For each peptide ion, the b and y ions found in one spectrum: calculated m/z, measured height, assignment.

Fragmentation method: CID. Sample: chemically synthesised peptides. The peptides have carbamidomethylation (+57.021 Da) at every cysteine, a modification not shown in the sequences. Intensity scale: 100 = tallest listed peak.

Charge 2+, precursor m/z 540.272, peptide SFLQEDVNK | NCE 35
235.108 54 b2+
261.156 18 y2+
348.192 31 b3+
360.224 10 y3+
366.680 3 y6++
423.222 66 y7++
475.251 23 y4+
476.250 22 b4+
496.756 10 y8++
604.294 47 y5+
605.293 21 b5+
720.320 9 b6+
732.352 84 y6+
819.388 18 b7+
845.436 100 y7+
933.431 10 b8+

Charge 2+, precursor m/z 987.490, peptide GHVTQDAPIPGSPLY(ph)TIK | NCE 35
294.156 2 b3+
361.245 2 y3+
395.204 1 b4+
523.262 2 b5+
580.788 1 b12++
604.274 1 y4+
638.289 10 b6+
709.326 22 b7+
717.358 2 y5+
726.363 5 y13++
806.379 2 b8+
814.411 10 y6+
840.916 13 y15++
857.895 2 b16++
901.443 12 y7+
914.438 2 b17++
919.463 85 b9+
958.465 5 y8+
1016.516 2 b10+
1055.517 100 y9+
1073.537 3 b11+
1160.569 6 b12+
1168.601 2 y10+
1265.654 31 y11+
1336.691 18 y12+
1370.706 2 b14+
1451.718 5 y13+
1613.736 2 b15+
1680.824 4 y15+

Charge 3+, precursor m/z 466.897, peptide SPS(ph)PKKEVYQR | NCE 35
175.119 13 y1+
185.092 20 b2+
233.624 4 y3++
283.158 3 y4++
303.178 14 y2+
347.680 2 y5++
352.090 5 b3+
353.170 10 b6++
411.727 14 y6++
417.691 12 b7++
449.143 24 b4+
475.775 5 y7++
524.301 100 y8++
548.757 7 b9++
565.309 29 y4+
577.238 6 b5+
607.800 23 y9++
612.787 3 b10++
656.326 6 y10++
694.352 13 y5+
705.333 8 b6+
822.447 3 y6+
834.376 2 b7+

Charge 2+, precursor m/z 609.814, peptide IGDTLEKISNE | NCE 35
262.103 22 y2+
286.140 21 b3+
295.661 1 y5++
349.135 26 y3+
387.187 29 b4+
435.750 2 b8++
462.219 18 y4+
467.248 6 y8++
479.266 9 b9++
500.271 51 b5+
524.761 4 y9++
536.288 24 b10++
553.272 9 y10++
590.314 49 y5+
629.314 27 b6+
719.357 100 y6+
757.409 19 b7+
832.441 36 y7+
870.493 59 b8+
933.489 21 y8+
957.525 46 b9+
1048.516 11 y9+
1071.568 14 b10+
1105.537 11 y10+

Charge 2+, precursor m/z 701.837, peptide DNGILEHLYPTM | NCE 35
251.106 3 y2+
348.159 50 y3+
511.222 4 y4+
576.788 4 b10++
627.312 8 b11++
644.324 1 y11++
761.365 1 y6+
890.408 1 y7+
892.452 4 b8+
1003.492 4 y8+
1055.516 100 b9+

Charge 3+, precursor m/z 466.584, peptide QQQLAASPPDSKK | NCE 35
336.190 84 y6++
362.240 3 y3+
379.706 50 y7++
415.224 42 y8++
450.743 100 y9++
498.267 5 b4+
507.285 39 y10++
569.304 8 b5+
571.314 71 y11++
574.320 18 y5+
635.344 3 y12++
640.341 11 b6+
671.372 39 y6+
727.373 8 b7+
758.404 8 y7+
829.441 5 y8+

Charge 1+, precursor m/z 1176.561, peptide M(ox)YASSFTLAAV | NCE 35
382.143 3 b3+
469.175 4 b4+
474.292 1 y5+
556.207 1 b5+
621.361 6 y6+
703.276 6 b6+
708.393 3 y7+
795.425 4 y8+
804.323 9 b7+
866.462 4 y9+
917.407 33 b8+
988.444 71 b9+
1059.482 100 b10+